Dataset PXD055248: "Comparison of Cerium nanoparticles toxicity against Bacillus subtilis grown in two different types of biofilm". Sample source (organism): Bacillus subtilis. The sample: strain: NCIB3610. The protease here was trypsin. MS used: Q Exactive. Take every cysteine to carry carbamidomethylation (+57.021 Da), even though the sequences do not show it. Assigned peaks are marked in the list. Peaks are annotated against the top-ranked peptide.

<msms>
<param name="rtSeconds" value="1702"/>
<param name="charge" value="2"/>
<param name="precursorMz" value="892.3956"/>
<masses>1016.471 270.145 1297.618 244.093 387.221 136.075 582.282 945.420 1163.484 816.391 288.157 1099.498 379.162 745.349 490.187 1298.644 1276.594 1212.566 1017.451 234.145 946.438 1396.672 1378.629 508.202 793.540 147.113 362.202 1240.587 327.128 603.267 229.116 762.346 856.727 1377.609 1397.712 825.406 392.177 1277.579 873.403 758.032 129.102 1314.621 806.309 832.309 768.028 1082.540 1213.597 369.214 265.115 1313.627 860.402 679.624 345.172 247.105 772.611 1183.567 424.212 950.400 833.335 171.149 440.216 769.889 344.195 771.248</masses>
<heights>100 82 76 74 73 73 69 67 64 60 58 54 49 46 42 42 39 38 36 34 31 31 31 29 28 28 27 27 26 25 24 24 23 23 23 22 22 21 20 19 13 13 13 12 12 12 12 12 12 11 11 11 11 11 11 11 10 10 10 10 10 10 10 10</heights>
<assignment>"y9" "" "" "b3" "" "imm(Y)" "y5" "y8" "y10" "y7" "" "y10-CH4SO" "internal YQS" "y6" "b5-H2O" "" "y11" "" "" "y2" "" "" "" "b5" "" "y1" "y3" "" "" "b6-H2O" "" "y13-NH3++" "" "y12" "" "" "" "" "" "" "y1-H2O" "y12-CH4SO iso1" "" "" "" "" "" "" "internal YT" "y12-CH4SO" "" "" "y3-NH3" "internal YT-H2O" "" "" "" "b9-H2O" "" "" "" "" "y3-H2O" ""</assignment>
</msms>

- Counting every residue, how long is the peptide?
  16 residues in total.

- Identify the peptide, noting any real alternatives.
  AGDYTLM[Oxidation]AEAYGYQSK (confident, 99%)